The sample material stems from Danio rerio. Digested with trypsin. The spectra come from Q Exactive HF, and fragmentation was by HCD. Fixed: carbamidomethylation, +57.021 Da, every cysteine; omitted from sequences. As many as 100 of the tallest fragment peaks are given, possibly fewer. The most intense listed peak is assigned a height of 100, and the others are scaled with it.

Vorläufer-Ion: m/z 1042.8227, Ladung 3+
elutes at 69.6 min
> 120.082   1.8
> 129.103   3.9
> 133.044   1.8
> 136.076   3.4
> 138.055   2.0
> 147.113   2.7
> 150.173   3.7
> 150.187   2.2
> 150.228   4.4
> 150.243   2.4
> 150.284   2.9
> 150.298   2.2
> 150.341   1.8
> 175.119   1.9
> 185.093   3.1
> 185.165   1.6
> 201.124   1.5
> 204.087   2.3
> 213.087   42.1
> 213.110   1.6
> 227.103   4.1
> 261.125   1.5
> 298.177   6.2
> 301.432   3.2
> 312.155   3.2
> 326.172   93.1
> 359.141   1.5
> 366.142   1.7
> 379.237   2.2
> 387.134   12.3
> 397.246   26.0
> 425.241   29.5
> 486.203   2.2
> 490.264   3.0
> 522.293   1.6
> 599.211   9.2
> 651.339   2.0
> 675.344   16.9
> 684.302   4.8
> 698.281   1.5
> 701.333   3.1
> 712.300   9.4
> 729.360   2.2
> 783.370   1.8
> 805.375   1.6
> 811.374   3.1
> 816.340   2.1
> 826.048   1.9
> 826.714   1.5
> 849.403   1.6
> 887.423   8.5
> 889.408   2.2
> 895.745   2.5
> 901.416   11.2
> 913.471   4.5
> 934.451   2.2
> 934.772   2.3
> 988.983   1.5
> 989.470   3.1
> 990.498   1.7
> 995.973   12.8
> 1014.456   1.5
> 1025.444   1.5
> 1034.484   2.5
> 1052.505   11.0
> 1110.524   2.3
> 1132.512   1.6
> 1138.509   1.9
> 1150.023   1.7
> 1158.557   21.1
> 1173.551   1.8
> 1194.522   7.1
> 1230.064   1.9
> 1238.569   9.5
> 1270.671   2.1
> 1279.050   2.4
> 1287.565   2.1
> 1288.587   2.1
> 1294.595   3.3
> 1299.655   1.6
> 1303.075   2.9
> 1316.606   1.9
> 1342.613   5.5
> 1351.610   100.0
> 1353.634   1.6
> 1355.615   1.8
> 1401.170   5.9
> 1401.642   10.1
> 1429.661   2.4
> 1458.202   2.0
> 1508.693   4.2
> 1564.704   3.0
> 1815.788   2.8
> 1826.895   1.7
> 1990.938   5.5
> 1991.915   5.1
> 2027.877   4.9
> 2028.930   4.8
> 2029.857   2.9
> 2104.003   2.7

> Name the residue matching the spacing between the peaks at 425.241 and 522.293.
Spacing 97.052 -> proline (P), residue mass 97.053.

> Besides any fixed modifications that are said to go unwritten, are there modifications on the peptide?
No modifications to list.

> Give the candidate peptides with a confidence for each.
PDIVPECPDIPLTDRVDCFPDGGASQQK
Reliability: confident
Next best: n/a

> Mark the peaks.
{"120.08": "Imm-F", "129.10": "y1-H2O+", "133.04": "Imm-C(cam)", "147.11": "y1+", "185.09": "a2+", "213.09": "b2+", "227.10": "int. PE", "298.18": "a3+", "326.17": "b3+", "387.13": "int. PEC", "397.25": "a4+", "425.24": "b4+", "486.20": "int. VPEC", "490.26": "y4+", "522.29": "b5+", "599.21": "int. PECPD", "651.34": "b6+", "675.34": "y7+", "712.30": "int. PECPDI", "783.37": "a7+", "811.37": "b7+", "887.42": "y9+", "995.97": "y18++", "1034.48": "y10+", "1052.51": "y19++", "1150.02": "y21-NH3++", "1158.56": "y21++", "1194.52": "y11+", "1230.06": "y22-NH3++", "1238.57": "y22++", "1294.60": "y23-NH3++", "1303.08": "y23++", "1342.61": "y24-H2O++", "1351.61": "y24++", "1353.63": "b25-H2O++", "1401.17": "y25++", "1564.70": "y14+", "1990.94": "y18+", "2104.00": "y19+"}

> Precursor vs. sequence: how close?
By calculation the m/z is 1042.8217, which means an error of +0.9 ppm.

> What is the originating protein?
Sucrase-isomaltase, intestinal (si, A0AC58HWA7), residues 47 to 74.

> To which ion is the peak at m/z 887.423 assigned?
Ion y9+ is the peak at m/z 887.423: the last 9 residues (PDGGASQQK), charge 1+.